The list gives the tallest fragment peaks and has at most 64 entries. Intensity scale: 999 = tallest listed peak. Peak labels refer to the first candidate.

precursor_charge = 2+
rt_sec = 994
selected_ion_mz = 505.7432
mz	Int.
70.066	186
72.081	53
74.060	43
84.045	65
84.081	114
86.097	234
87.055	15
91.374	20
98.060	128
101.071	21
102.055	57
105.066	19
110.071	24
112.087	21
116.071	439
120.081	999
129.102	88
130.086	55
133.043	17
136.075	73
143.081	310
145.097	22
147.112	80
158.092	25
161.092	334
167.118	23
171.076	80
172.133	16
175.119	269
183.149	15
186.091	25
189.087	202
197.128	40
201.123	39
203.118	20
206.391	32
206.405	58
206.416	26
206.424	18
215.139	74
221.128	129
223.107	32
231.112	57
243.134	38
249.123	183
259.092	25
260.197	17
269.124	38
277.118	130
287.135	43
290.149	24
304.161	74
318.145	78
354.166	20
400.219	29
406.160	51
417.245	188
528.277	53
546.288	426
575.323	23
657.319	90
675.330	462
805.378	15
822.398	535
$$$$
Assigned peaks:
ion	m/z
immonium T	74.060
immonium E-H2O	84.045
immonium L/I	86.097
immonium E	102.055
immonium R-NH3	112.087
immonium F	120.081
y1-NH3+	158.092
a2+	161.092
b2-H2O+	171.076
y1+	175.119
b2+	189.087
int. EL-CO	215.139
int. TF-CO	221.128
int. TF-H2O	231.112
int. EL	243.134
int. TF	249.123
int. EE	259.092
int. FE	277.118
y2-NH3+	287.135
y2+	304.161
b3-H2O+	318.145
y3-NH3+	400.219
int. FEE	406.160
y3+	417.245
y4-H2O+	528.277
y4+	546.288
y5-H2O+	657.319
y5+	675.330
y6-NH3+	805.378
y6+	822.398
Suggested sequence: STFEELER
Chance of being right: 99%
Modifications: none
Share of listed intensity explained: 70%
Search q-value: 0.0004
Taxon: Mus musculus
Measured neutral mass: 1009.472 Da

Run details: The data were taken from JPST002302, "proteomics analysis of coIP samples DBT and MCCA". Organism(s): Mus musculus. The sample: genotype: wild type; treatment: IgG control pull-down. Enzyme used for proteolysis: trypsin. Mass spectrometer: Q Exactive. Fragmentation method: HCD.